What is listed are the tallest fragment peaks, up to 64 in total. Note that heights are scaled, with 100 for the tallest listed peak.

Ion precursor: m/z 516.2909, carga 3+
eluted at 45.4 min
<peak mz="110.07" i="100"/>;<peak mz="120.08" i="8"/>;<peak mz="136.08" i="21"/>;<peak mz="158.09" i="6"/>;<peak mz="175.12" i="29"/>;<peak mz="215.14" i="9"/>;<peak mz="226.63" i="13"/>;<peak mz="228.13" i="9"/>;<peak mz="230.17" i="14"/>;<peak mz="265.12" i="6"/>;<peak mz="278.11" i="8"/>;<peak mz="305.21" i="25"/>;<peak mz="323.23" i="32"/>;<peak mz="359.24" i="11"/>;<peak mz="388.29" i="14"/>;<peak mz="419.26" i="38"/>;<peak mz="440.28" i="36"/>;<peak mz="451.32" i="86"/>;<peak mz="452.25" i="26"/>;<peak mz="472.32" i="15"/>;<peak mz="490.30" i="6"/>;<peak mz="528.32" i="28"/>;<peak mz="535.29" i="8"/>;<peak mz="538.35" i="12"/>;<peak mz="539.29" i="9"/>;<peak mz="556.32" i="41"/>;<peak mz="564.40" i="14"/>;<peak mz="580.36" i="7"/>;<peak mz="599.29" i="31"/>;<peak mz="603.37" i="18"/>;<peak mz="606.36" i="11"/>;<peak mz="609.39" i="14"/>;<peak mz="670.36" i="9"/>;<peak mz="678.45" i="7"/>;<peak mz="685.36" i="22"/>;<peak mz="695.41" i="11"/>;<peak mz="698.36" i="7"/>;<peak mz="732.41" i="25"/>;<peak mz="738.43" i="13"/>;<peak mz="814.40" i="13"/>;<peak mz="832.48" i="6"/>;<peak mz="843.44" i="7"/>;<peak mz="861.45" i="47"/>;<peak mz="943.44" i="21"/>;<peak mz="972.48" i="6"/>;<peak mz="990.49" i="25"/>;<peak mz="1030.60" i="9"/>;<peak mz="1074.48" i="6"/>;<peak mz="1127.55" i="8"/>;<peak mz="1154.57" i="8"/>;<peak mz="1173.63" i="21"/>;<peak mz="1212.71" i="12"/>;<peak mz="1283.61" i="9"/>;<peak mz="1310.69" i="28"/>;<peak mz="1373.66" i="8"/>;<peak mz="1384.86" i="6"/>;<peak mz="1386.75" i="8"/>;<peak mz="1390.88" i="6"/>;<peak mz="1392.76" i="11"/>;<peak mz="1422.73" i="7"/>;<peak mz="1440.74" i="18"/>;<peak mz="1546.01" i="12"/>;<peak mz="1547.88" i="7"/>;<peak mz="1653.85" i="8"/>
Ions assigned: y1 +K(+304.21) (451.32); y2 +L (564.40); y3 +N (678.45); b1 +(+304.21)-M(+15.99) (452.25); b2 +M(+15.99) (599.29); b3 +V (698.36); y5-NH3 (832.48); b2-CH4SO (535.29); a3 (670.36); tag ion (305.21)
Best hit: (+304.21)-M(+15.99)M(+15.99)VGNNLK(+304.21), secure, 99%
Mods: a TMTpro tag on the N-terminus, oxidation on M1, oxidation on M2 and a TMTpro tag on K8; Mass error: +0.3 ppm; Bonds covered: 6 of 7; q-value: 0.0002; Measured neutral mass: 1545.851 Da; Order taken from the database: G4-N5

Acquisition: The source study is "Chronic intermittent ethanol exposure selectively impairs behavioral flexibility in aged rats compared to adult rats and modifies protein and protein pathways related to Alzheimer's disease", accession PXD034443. The sample was sourced from Rattus norvegicus. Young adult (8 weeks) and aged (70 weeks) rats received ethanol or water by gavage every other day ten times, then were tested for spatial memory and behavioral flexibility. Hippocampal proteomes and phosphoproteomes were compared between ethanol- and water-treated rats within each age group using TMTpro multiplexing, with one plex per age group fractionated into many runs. The digestion used trypsin. Spectrometer: Q Exactive HF.